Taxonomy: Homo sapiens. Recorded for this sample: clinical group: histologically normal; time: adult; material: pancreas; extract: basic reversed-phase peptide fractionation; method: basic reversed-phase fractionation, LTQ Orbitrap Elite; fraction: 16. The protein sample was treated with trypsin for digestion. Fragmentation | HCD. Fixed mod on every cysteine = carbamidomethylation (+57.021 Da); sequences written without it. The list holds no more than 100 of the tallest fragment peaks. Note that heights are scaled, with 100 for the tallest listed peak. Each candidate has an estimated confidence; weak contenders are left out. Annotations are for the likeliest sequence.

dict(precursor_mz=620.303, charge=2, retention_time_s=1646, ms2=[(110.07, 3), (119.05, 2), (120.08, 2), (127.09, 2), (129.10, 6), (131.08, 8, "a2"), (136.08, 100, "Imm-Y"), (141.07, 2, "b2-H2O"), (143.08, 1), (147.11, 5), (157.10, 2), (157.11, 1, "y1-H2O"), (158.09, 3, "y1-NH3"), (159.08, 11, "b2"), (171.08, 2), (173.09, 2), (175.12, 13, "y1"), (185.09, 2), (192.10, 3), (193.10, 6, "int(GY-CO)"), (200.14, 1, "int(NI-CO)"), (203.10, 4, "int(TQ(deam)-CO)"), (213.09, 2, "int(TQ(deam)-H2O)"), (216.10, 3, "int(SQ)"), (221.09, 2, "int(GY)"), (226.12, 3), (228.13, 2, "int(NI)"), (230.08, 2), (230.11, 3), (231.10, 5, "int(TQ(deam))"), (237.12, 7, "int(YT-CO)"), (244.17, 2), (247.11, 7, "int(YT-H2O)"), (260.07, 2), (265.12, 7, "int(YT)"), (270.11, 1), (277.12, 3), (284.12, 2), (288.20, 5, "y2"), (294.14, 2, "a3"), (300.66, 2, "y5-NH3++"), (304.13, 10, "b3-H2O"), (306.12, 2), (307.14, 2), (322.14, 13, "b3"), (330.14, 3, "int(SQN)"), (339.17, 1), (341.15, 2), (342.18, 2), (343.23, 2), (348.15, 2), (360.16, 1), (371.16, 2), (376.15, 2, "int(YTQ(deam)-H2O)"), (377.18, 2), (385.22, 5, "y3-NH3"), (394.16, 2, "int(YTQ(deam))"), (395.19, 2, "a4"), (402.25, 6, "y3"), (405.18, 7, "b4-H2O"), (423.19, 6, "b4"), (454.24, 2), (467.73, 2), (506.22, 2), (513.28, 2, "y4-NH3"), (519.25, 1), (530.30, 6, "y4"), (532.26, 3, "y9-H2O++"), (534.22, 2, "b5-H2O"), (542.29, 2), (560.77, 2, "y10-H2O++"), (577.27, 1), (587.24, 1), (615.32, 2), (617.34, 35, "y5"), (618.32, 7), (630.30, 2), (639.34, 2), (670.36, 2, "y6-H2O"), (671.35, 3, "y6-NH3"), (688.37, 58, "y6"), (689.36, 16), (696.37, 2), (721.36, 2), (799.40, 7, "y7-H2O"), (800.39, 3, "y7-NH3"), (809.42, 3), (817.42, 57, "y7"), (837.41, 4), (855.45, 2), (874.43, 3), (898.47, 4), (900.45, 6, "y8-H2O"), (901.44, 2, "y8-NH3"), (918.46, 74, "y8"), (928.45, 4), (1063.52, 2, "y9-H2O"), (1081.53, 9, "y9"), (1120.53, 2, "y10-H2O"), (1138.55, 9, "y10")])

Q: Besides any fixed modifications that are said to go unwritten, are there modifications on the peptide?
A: Yes. What should be reported: deamidation on Q5.

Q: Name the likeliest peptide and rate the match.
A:
* TGYTQ(deam)ASQNIR (99%)

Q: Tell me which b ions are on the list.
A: b2, b3 and b4.

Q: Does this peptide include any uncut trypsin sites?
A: Missed cleavages: none.

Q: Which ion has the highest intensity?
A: The m/z 136.08 peak is Imm-Y, meaning the immonium ion of tyrosine.

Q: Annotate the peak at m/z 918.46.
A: Ion: y8. m/z: 918.46. Corresponds to the last 8 residues (TQASQNIR), charge 1+.